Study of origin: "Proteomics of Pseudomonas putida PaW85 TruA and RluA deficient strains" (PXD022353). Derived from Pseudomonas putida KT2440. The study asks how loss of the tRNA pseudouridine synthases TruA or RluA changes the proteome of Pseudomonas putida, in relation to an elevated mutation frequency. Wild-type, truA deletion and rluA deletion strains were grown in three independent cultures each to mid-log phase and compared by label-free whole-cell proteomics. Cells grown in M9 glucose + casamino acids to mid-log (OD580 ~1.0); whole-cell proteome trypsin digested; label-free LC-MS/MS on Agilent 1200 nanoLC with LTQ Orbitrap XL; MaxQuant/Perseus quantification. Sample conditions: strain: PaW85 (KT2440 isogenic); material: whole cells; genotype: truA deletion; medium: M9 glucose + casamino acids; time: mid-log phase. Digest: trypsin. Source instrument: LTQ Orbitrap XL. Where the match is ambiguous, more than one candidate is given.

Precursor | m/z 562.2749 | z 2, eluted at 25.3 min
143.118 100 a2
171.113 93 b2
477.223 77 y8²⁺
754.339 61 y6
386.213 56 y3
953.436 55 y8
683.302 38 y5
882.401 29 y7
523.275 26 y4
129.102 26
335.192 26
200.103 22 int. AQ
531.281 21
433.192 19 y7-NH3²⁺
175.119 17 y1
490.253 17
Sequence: AVAQAC[+57.0215]HPNR
Estimated confidence: confident
Mods: carbamidomethylation on C6; Molecular formula: C45H74N18O14S; Error: -0.0 ppm; Bonds covered: 7 of 9; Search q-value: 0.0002; From protein: tRNA 5-methylaminomethyl-2-thiouridine biosynthesis bifunctional protein MnmC (mnmC, Q88M24); Protein positions: 635-644; Species: Pseudomonas putida; Residues whose order the peaks leave open: A1-V2, P8-N9